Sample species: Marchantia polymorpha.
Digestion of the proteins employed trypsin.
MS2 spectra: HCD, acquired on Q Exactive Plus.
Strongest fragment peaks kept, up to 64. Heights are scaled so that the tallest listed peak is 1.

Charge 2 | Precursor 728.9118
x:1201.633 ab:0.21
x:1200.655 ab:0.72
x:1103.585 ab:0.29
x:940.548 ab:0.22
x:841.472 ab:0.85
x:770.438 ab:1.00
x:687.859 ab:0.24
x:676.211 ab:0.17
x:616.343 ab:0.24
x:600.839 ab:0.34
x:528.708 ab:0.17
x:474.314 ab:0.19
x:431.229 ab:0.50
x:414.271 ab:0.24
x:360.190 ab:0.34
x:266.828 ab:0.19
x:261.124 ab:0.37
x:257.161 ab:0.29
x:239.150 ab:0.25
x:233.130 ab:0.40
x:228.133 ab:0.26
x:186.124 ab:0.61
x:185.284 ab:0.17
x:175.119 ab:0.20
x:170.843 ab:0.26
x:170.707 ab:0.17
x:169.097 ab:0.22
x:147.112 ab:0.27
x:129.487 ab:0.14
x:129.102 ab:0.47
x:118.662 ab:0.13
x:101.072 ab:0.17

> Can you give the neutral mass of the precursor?
It comes to 1455.809 Da, via (m/z − 1.00728) × 2.

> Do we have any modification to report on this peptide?
Modifications to report: none.

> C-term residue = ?
K (lysine).

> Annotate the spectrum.
y1-H2O at 129.102; y1 at 147.112; b2-NH3 at 169.097; b2 at 186.124; PY-CO internal at 233.130; b3-H2O at 239.150; b3 at 257.161; PY internal at 261.124; PYV internal at 360.190; y4 at 414.271; APYV internal at 431.229; y12^2 at 600.839; b6 at 616.343; y8 at 770.438; y9 at 841.472; y10 at 940.548; y12 at 1200.655

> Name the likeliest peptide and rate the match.
GKAPYVAPTSAPVAK
Reliability: 99%
Next best: nothing close

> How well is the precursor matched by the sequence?
Theoretical m/z 728.9116; mass error +0.3 ppm.

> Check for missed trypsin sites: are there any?
1 altogether: after K2.

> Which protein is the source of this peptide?
Tify domain-containing protein (AXG93_2675s1360, A0A176VQY3), residues 461 to 475 (shared; other genes: 1).

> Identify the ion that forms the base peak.
The ion observed at m/z 770.438 is y8. It represents the last 8 residues (PTSAPVAK), charge 1+.